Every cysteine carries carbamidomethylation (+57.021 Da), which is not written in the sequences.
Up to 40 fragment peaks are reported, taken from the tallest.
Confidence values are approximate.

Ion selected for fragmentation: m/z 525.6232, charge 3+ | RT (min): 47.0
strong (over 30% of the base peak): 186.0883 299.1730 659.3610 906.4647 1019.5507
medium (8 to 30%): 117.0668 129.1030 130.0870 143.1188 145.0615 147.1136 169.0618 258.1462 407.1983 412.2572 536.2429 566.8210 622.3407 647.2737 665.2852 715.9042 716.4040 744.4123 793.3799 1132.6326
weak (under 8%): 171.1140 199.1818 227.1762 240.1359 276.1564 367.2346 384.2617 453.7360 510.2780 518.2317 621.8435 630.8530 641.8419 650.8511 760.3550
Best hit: SGLGQLILKEEMEK, probability 99%
Precursor mass error: +5.9 ppm
Intensity explained: 96%
Protein match: Actin-binding LIM protein 1 (ABLIM1, O14639)
Residues: 612-625
Order not fixed by the main ion series: none
What each peak is:
ion	m/z
a2	117.0668
y1-H2O	129.1030
y1-NH3	130.0870
GL-CO internal	143.1188
b2	145.0615
y1	147.1136
GL internal	171.1140
GQ internal	186.0883
LI-CO internal	199.1818
LI internal	227.1762
b3-H2O	240.1359
b3	258.1462
y2	276.1564
LGQ internal	299.1730
y3	407.1983
LGQL internal	412.2572
y7++	453.7360
y8++	510.2780
y4-H2O	518.2317
y4	536.2429
y9++	566.8210
y10-H2O++	621.8435
y10-NH3++	622.3407
y10++	630.8530
b12-NH3++	641.8419
y5-H2O	647.2737
y11-NH3++	650.8511
y11++	659.3610
y5	665.2852
y12++	715.9042
y12++ iso1	716.4040
y13++	744.4123
y6	793.3799
y7	906.4647
y8	1019.5507
y9	1132.6326

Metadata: Species of origin: Homo sapiens. Note that fragmentation was by HCD.